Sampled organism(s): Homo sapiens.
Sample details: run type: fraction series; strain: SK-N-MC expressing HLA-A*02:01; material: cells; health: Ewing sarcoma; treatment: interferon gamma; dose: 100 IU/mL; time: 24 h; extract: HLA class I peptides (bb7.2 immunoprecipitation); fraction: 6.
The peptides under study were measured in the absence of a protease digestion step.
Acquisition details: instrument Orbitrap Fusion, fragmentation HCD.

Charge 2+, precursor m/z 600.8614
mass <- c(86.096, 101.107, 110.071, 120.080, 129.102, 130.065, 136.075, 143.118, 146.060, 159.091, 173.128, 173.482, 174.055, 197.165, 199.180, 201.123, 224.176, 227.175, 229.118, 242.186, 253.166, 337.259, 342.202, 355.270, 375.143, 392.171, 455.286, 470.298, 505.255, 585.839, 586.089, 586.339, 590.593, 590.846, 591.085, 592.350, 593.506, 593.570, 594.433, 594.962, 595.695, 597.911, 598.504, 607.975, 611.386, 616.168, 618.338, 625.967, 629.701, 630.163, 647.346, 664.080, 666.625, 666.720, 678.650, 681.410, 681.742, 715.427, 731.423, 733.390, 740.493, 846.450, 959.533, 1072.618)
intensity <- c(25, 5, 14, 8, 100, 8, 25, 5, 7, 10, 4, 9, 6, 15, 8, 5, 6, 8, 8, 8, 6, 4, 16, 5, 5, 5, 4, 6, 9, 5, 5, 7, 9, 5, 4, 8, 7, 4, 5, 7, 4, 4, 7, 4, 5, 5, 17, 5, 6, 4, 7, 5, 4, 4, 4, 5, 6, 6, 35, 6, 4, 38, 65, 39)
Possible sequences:
#1 KLIDILLRNC | 0.99
Chemical formula: C53H97N15O14S
Calculated mass: 1199.7060 Da
Mass error: +1.9 ppm
Bonds covered: 7 of 9
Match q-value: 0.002
Observed mass: 1199.708 Da
Stretches of unproven order: R8-C10
Peaks accounted for:
392.171  y3
505.255  y4
618.338  y5
731.423  y6
846.450  y7
959.533  y8
1072.618  y9
242.186  b2
355.270  b3
470.298  b4
375.143  y3-NH3
224.176  b2-H2O
337.259  b3-H2O
101.107  a1
592.350  prec-NH3++
342.202  internal LID
455.286  internal LIDI
86.096  immonium L/I